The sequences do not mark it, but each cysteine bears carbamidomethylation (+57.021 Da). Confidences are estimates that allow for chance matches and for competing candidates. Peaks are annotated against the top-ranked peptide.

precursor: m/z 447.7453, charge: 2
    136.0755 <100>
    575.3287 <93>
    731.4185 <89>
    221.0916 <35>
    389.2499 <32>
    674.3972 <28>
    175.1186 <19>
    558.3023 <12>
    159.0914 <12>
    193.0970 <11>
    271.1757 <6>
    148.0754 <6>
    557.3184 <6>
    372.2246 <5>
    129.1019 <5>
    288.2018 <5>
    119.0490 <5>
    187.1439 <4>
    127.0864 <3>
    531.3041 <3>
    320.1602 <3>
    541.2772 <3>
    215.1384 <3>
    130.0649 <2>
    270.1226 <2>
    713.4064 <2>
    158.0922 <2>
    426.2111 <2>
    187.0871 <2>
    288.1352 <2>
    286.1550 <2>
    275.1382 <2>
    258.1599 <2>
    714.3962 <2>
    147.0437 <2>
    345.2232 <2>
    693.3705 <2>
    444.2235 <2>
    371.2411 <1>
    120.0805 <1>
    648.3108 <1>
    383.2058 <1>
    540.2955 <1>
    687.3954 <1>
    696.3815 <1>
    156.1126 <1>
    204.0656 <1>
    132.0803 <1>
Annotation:
| m/z | ion |
|---|---|
| 175.1186 | y1 |
| 288.2018 | y2 |
| 389.2499 | y3 |
| 575.3287 | y4 |
| 674.3972 | y5 |
| 731.4185 | y6 |
| 221.0916 | b2 |
| 320.1602 | b3 |
| 158.0922 | y1-NH3 |
| 271.1757 | y2-NH3 |
| 371.2411 | y3-H2O |
| 372.2246 | y3-NH3 |
| 557.3184 | y4-H2O |
| 558.3023 | y4-NH3 |
| 713.4064 | y6-H2O |
| 714.3962 | y6-NH3 |
| 193.0970 | a2 |
| 187.1439 | TI-CO internal |
| 215.1384 | TI internal |
| 258.1599 | VW-CO internal |
| 270.1226 | WT-H2O internal |
| 286.1550 | VW internal |
| 288.1352 | WT internal |
| 444.2235 | GVWT internal |
| 136.0755 | immonium Y |
| 159.0914 | immonium W |
Best hit: YGVWTIR
Reliability: confident, 99%
Other candidates: n/a
Formula: C43H63N11O10; Monoisotopic mass: 893.4759 Da; Matched intensity: 91%; Cleavages seen: 6 of 6; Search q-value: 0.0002; Measured neutral mass: 893.476 Da; Stretches of unproven order: none

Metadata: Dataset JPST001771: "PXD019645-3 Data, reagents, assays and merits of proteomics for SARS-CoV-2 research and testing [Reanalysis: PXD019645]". Digestion was done with trypsin. Recorded on Orbitrap Fusion Lumos.